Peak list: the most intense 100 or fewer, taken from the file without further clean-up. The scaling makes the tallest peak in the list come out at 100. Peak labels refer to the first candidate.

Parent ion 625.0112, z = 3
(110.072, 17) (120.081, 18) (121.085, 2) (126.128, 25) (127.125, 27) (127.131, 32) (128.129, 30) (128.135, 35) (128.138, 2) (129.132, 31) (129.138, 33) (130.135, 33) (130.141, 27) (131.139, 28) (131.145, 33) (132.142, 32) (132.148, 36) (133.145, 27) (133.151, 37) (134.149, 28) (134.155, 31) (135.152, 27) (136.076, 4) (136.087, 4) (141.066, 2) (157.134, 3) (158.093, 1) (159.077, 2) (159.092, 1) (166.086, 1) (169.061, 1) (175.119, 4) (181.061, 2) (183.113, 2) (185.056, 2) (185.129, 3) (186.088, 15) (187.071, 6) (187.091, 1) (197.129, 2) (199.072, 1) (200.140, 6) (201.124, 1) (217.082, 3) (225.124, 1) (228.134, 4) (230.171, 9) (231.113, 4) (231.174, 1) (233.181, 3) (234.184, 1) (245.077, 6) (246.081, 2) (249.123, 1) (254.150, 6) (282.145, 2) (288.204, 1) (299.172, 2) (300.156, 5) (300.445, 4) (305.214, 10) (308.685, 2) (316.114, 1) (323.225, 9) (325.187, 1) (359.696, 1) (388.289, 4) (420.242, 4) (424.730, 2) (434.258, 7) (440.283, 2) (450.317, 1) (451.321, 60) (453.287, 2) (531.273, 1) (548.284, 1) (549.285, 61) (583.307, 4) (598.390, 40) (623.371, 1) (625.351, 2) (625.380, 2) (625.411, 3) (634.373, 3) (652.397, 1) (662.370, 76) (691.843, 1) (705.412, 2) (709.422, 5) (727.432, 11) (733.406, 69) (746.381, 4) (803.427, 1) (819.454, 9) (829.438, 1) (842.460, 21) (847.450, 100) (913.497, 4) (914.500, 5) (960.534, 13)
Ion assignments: 451.321 (y1 +K[TMTpro]); 598.390 (y2 +F); 727.432 (y3 +E); 842.460 (y4 +D); 913.497 (y5 +A); 434.258 (b1 +[TMTpro]-E); 549.285 (b2 +D); 662.370 (b3 +I); 733.406 (b4 +A); 847.450 (b5 +N); 960.534 (b6 +L); 709.422 (y3-H2O); 531.273 (b2-H2O); 829.438 (b5-H2O); 634.373 (a3); 705.412 (a4); 819.454 (a5); 157.134 (int IA-CO); 158.093 (int AN-CO); 159.077 (int AD-CO); 185.129 (int IA); 186.088 (int AN); 187.071 (int AD); 200.140 (int NL-CO); 217.082 (int DE-CO); 228.134 (int NL); 245.077 (int DE); 299.172 (int IAN); 300.156 (int DIA); 316.114 (int ADE); 120.081 (immonium F); 305.214 (cleaved tag); 126.128 (reporter ion); 127.125 (reporter ion); 127.131 (reporter ion); 128.129 (reporter ion); 128.135 (reporter ion); 128.138 (reporter ion); 129.132 (reporter ion); 129.138 (reporter ion); 130.135 (reporter ion); 130.141 (reporter ion); 131.139 (reporter ion); 131.145 (reporter ion); 132.142 (reporter ion); 132.148 (reporter ion); 133.145 (reporter ion); 133.151 (reporter ion); 134.149 (reporter ion); 134.155 (reporter ion); 135.152 (reporter ion); 121.085 (immonium F 13C); 187.091 (int AN 13C); 246.081 (int DE 13C)
Potential peptides:
  [TMTpro]-EDIANLADEFK[TMTpro] [0.99]
Modifications: a TMTpro tag on the N-terminus and a TMTpro tag on K11
Elemental formula: C71[13C]14H135N15[15N]4O27
Calculated monoisotopic mass: 1872.0126 Da
Cleavages seen: 10 of 10
From protein: Aconitate hydratase, mitochondrial (ACO2, Q99798)
Species: Homo sapiens
Precursor neutral mass: 1872.012 Da
Residues whose order the peaks leave open: none

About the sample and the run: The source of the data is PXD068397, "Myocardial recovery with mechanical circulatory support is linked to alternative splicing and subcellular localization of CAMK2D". Derived from Homo sapiens. Proteins were cut into peptides with trypsin. The spectra were recorded on Q Exactive HF-X. Charge deconvolution was applied to those fragments whose charge was readable.